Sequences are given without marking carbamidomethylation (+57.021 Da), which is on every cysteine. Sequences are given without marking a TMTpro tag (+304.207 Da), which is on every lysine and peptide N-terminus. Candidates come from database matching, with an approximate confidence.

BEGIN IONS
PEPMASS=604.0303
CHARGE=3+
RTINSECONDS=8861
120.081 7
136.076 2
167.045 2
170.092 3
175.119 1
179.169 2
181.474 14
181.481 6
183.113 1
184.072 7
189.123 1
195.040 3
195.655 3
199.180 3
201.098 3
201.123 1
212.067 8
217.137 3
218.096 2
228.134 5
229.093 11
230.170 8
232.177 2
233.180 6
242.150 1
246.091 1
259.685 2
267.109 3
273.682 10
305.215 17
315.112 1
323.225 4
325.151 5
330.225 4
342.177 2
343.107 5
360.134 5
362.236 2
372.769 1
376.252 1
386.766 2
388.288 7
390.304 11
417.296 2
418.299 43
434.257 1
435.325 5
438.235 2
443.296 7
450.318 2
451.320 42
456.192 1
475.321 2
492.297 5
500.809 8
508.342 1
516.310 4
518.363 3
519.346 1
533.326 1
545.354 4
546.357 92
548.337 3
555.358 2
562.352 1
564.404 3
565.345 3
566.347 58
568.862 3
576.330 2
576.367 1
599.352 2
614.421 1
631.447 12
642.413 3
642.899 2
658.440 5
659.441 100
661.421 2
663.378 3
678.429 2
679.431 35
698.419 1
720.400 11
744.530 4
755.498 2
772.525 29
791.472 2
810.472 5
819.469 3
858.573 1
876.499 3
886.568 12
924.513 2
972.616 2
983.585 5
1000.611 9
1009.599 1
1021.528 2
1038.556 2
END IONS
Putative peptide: IQLINNMLDK - 99%
Mods: only the fixed ones
Molecular formula: C68[13C]14H142N16[15N]4O22S
Mass error: +0.6 ppm
Cleavages seen: 9 of 9
Order not fixed by the main ion series: none
Fragment annotation: y1 +K = 451.320, y2 +D = 566.347, y3 +L = 679.431, y4 +M = 810.472, y5 +N = 924.513, y6 +N = 1038.556, y7^2 +I = 576.330, b1 +I = 418.299, b2 +Q = 546.357, b3 +L = 659.441, b4 +I = 772.525, b5 +N = 886.568, b6 +N = 1000.611, y2-H2O = 548.337, y3-H2O = 661.421, y6-NH3 = 1021.528, b3-NH3 = 642.413, b4-NH3 = 755.498, b6-NH3 = 983.585, a1 = 390.304, a2 = 518.363, a3 = 631.447, a4 = 744.530, a5 = 858.573, a6 = 972.616, internal NN-CO = 201.098, internal NM-CO = 218.096, internal IN = 228.134, internal NN = 229.093, internal QL = 242.150, internal NM = 246.091, internal INN = 342.177, internal NNM = 360.134, tag ion = 305.215

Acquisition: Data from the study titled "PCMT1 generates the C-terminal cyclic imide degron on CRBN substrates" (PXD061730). The study's record names Homo sapiens and Mus musculus. Sample conditions: run type: fraction series; material: hippocampus; tmt channels: wild type and Crbn knockout mice (4 each); fraction: 10. The peptides come from proteins digested with trypsin. Instrument = Orbitrap Eclipse; fragmentation = HCD.